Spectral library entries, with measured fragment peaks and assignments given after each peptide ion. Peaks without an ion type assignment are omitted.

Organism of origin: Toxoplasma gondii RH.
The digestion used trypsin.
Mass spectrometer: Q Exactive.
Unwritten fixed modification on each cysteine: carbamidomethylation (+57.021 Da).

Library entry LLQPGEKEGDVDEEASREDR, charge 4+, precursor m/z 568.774
(173.09, 93) <int EA-CO>
(175.12, 999) <y1>
(199.18, 914) <a2>
(201.09, 97) <int EA>
(227.18, 332) <b2>
(284.12, 270) <int PGE>
(290.15, 230) <y2>
(367.18, 111) <y6^2>
(431.70, 92) <y7^2>
(496.23, 474) <y8^2>
(553.74, 222) <y9^2>
(603.28, 408) <y10^2>
(639.96, 309) <y17^3>
(640.29, 427) <y17^3 iso1>
(689.30, 372) <y12^2>
(753.82, 368) <y13^2>
Estimated confidence: very strong

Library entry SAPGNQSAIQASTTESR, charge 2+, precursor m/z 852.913
(131.08, 107) <a2>
(155.08, 159) <int PG>
(175.12, 91) <y1>
(243.11, 90) <int NQ>
(262.15, 391) <y2>
(269.12, 525) <int PGN>
(391.19, 75) <y3>
(397.18, 438) <int PGNQ>
(484.21, 84) <int PGNQS>
(492.24, 105) <y4>
(537.24, 171) <b6-H2O>
(538.23, 183) <b6-NH3>
(555.25, 195) <b6>
(593.29, 215) <y5>
(680.32, 394) <y6>
(751.36, 628) <y7>
(764.87, 50) <y15-H2O^2>
(765.36, 206) <y15-NH3^2>
(773.88, 665) <y15^2>
(861.40, 83) <y8-H2O>
(862.40, 185) <y8-NH3>
(879.42, 999) <y8>
(992.50, 795) <y9>
(1063.54, 526) <y10>
(1150.57, 799) <y11>
(1261.59, 92) <y12-NH3>
(1278.63, 197) <y12>
(1449.69, 210) <y14>
Estimated confidence: very strong

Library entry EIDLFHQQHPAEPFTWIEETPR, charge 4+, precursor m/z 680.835
(215.14, 158) <a2>
(217.13, 80) <int PF-CO>
(243.14, 59) <b2>
(245.13, 56) <int PF>
(255.15, 268) <y2-NH3>
(272.17, 242) <y2>
(298.14, 151) <int PAE>
(328.17, 181) <int PFT-H2O>
(340.15, 71) <b3-H2O>
(346.18, 61) <int PFT>
(373.22, 179) <y3>
(395.19, 62) <int PAEP>
(484.25, 91) <y4-H2O>
(502.26, 379) <y4>
(613.30, 153) <y15^3>
(614.29, 62) <b10-H2O^2>
(631.31, 999) <y5>
(714.34, 107) <b12-H2O^2>
(723.34, 215) <b12^2>
(744.39, 537) <y6>
(755.37, 64) <b6>
(845.41, 73) <b14^2>
(846.40, 62) <y14-H2O^2>
(883.43, 58) <b7>
(886.92, 143) <b15-H2O^2>
(930.47, 108) <y7>
(1011.49, 86) <b8>
(1120.56, 58) <a9>
(1130.53, 75) <b9-H2O>
(1148.55, 194) <b9>
(1445.67, 136) <b12>
Estimated confidence: very strong

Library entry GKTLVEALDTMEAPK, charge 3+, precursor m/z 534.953
(129.10, 911) <y1-H2O>
(130.09, 102) <y1-NH3>
(147.11, 359) <y1>
(169.10, 88) <b2-NH3>
(186.12, 205) <b2>
(226.16, 220) <y2-H2O>
(244.17, 999) <y2>
(315.20, 321) <y3>
(426.24, 90) <y4-H2O>
(444.25, 88) <y4>
(575.29, 104) <y5>
(676.33, 337) <y6>
(699.40, 210) <b7>
(773.35, 239) <y7-H2O>
(791.36, 462) <y7>
Estimated confidence: very strong

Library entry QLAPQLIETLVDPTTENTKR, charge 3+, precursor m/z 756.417
(175.12, 151) <y1>
(199.18, 217) <int LI-CO>
(214.15, 199) <a2>
(225.12, 96) <b2-NH3>
(226.12, 404) <int PQ>
(227.18, 90) <int LI>
(242.15, 188) <b2>
(296.16, 86) <b3-NH3>
(313.19, 168) <b3>
(339.20, 244) <int PQL>
(452.29, 106) <int PQLI>
(473.75, 180) <y8^2>
(518.31, 92) <y4>
(633.37, 90) <b6-H2O>
(634.36, 82) <b6-NH3>
(647.34, 97) <y5>
(651.38, 80) <b6>
(748.39, 163) <y6>
(849.44, 102) <y7>
(946.50, 999) <y8>
(976.54, 79) <b9-H2O>
(1061.53, 342) <y9>
(1160.59, 199) <y10>
(1503.75, 86) <y13>
Estimated confidence: very strong